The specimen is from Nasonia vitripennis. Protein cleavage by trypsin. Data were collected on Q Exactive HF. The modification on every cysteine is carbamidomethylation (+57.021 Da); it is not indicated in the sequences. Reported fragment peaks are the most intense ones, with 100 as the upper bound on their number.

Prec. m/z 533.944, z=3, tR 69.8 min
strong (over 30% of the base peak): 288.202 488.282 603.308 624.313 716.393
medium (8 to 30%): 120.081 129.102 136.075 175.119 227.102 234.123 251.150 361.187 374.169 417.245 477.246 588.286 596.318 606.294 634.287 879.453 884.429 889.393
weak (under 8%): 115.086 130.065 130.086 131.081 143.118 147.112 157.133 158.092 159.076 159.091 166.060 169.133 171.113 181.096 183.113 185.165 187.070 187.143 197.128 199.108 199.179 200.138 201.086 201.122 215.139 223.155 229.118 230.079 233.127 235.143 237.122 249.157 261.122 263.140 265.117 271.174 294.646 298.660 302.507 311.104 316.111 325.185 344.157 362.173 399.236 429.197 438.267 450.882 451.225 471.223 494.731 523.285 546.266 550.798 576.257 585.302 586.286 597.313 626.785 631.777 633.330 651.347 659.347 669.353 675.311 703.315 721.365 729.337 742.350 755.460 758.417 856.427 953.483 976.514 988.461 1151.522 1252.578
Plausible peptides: {"LHPEFPYIDAEIR": "99%"}
PTMs: none
Chemical formula: C75H110N18O21
Share of listed intensity explained: 72%
Cleavages seen: 10 of 12
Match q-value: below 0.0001
Observed mass: 1598.810 Da
Order not fixed by the main ion series: L1-H2, P3-E4
Annotated peaks:
y1	175.119
y2	288.202
y3	417.245
y4	488.282
y5	603.308
y6	716.393
y7	879.453
y8	976.514
b2	251.150
b4	477.246
b5	624.313
b6	721.365
b6++	361.187
b7	884.429
y1-NH3	158.092
y2-NH3	271.174
y3-H2O	399.236
y5-H2O	585.302
y5-NH3	586.286
a2	223.155
a5	596.318
internal DA-CO	159.076
internal DA	187.070
internal PE-CO	199.108
internal AE	201.086
internal ID-CO	201.122
internal PE	227.102
internal ID	229.118
internal PY-CO	233.127
internal PY	261.122
internal DAE	316.111
internal PEF	374.169
internal IDAE	429.197
internal PEFP	471.223
internal PEFPY	634.287
imm(F)	120.081
imm(Y)	136.075